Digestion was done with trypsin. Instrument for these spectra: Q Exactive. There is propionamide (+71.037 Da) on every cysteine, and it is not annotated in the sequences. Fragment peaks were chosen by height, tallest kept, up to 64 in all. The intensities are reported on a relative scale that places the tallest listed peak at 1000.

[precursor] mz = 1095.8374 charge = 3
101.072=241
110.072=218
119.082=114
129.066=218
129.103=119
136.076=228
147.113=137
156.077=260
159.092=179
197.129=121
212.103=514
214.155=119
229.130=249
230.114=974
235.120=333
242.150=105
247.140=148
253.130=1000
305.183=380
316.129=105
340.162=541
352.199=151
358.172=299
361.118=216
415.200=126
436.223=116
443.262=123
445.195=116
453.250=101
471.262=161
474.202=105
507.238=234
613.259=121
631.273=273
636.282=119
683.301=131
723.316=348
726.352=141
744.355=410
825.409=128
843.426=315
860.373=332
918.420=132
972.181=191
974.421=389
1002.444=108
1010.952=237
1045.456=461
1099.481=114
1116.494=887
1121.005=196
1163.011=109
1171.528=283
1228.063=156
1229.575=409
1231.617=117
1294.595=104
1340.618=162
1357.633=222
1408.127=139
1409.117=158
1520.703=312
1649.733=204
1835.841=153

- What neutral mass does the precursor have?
  With 1.00728 as the proton mass, (m/z − 1.00728) × 3 = 3284.490 Da.

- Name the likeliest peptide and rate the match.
  GATQINDMLTGYGQWEYQIAANHSESDGTK
P(correct): 99%

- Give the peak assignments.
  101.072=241 a2
110.072=218 immonium H
119.082=114 ?
129.066=218 b2
129.103=119 y1-H2O
136.076=228 immonium Y
147.113=137 y1
156.077=260 ?
159.092=179 immonium W
197.129=121 ?
212.103=514 b3-H2O
214.155=119 internal QI-CO
229.130=249 ?
230.114=974 b3
235.120=333 ?
242.150=105 internal QI
247.140=148 ?
253.130=1000 ?
305.183=380 y3
316.129=105 internal WE
340.162=541 b4-H2O
352.199=151 ?
358.172=299 b4
361.118=216 internal NDM
415.200=126 ?
436.223=116 ?
443.262=123 a5
445.195=116 ?
453.250=101 b5-H2O
471.262=161 b5
474.202=105 internal INDM
507.238=234 y5
613.259=121 ?
631.273=273 ?
636.282=119 y6
683.301=131 b7-NH3
723.316=348 y7
726.352=141 ?
744.355=410 ?
825.409=128 ?
843.426=315 ?
860.373=332 y8
918.420=132 y16^2
972.181=191 ?
974.421=389 y9
1002.444=108 y18-NH3^2
1010.952=237 y18^2
1045.456=461 y10
1099.481=114 y11-NH3
1116.494=887 y11
1121.005=196 y20^2
1163.011=109 y21-NH3^2
1171.528=283 y21^2
1228.063=156 y22^2
1229.575=409 y12
1231.617=117 ?
1294.595=104 ?
1340.618=162 y13-NH3
1357.633=222 y13
1408.127=139 y25^2
1409.117=158 ?
1520.703=312 y14
1649.733=204 y15
1835.841=153 y16

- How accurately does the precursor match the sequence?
  m/z (calc) = 1095.8300; error = +6.8 ppm.